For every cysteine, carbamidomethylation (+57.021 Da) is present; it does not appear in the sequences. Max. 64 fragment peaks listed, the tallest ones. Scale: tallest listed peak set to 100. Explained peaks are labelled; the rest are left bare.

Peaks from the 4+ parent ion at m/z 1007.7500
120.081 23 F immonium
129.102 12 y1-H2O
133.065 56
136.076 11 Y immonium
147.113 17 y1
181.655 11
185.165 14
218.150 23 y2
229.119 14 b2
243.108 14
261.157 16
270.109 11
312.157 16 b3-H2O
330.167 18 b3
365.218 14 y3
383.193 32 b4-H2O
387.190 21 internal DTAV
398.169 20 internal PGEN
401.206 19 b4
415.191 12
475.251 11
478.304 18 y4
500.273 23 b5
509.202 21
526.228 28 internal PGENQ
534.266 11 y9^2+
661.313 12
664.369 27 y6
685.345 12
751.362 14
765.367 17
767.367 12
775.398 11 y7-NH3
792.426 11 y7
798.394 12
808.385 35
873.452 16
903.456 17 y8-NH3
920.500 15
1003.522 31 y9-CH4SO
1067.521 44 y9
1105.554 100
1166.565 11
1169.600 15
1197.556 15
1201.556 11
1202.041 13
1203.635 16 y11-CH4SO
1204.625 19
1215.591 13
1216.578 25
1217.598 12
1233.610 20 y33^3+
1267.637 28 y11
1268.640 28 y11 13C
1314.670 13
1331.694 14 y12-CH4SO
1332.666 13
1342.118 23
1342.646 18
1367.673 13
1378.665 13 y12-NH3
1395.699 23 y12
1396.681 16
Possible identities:
#1 LDTAVQGIEGTYIHAVYYPGENQIQTVM(ox)QQGELFAK, fairly high
Precursor mass error: +0.9 ppm; Intensity explained: 49%; Bonds covered: 13 of 35; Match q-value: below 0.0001; Protein match: Conserved protein TB18.5 (TB18.5, L7N657); Organism: Mycobacterium tuberculosis; Observed mass: 4026.971 Da
Likely co-fragmented peptide: LVCGGGRPEGLDNGFFIQPTVFADVDNK, 3+, precursor 1008.16. Ions: 261.157 y2, 475.251 y4, 661.313 y6, 808.385 y7, 1105.554 y10

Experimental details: Sample source (organism): Mycobacterium tuberculosis H37Rv. Proteins were digested with trypsin. Measured on Orbitrap Eclipse.